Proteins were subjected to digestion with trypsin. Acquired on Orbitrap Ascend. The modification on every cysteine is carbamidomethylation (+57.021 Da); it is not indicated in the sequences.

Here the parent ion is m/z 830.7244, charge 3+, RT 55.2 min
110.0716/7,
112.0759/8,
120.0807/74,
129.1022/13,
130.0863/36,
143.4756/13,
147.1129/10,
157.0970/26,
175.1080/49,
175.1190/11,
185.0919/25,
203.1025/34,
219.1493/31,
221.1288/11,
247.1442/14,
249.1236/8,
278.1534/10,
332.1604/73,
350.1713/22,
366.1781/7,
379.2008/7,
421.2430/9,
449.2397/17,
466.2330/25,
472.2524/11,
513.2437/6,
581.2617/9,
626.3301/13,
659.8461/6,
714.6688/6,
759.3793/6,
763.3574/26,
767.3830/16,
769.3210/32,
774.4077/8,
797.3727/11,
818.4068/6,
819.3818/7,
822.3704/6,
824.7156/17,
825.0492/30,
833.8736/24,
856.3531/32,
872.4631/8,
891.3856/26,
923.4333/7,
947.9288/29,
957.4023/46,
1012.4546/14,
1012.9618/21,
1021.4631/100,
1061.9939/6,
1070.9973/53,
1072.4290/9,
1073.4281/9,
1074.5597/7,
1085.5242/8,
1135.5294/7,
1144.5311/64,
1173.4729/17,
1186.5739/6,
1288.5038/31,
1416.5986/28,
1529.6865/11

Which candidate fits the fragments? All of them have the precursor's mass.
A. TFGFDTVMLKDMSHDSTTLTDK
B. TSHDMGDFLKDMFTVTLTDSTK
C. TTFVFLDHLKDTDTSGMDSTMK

TTFVFLDHLKDTDTSGMDSTMK (C). Matched b and y ions per candidate: 2 for A, 1 for B and 25 for C.

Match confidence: 0.99
Peak annotations: 147.11 y_1; 278.15 y_2; 379.20 y_3; 466.23 y_4; 581.26 y_5; 769.32 y_7; 856.35 y_8; 957.40 y_9; 1072.43 y_10; 1173.47 y_11; 1288.50 y_12; 1416.60 y_13; 1529.69 y_14; 833.87 y_15 2+; 891.39 y_16 2+; 947.93 y_17 2+; 1021.46 y_18 2+; 1071.00 y_19 2+; 1144.53 y_20 2+; 763.36 y_20 3+; 203.10 b_2; 350.17 b_3; 449.24 b_4; 1074.56 b_9; 767.38 b_13 2+; 1012.96 b_18 2+; 129.10 y_1-H2O; 130.09 y_1-NH3; 1012.45 y_18-H2O 2+; 1061.99 y_19-H2O 2+; 1135.53 y_20-H2O 2+; 185.09 b_2-H2O; 332.16 b_3-H2O; 175.11 a_2; 421.24 a_4; 824.72 p-H2O 3+; 825.05 p-NH3 3+; 219.15 FV-CO internal; 221.13 TF-CO internal; 247.14 FV internal; 249.12 TF internal; 366.18 LDH internal; 513.24 FLDH internal; 110.07 imm. H; 120.08 imm. F; 1073.43 y_10 M+1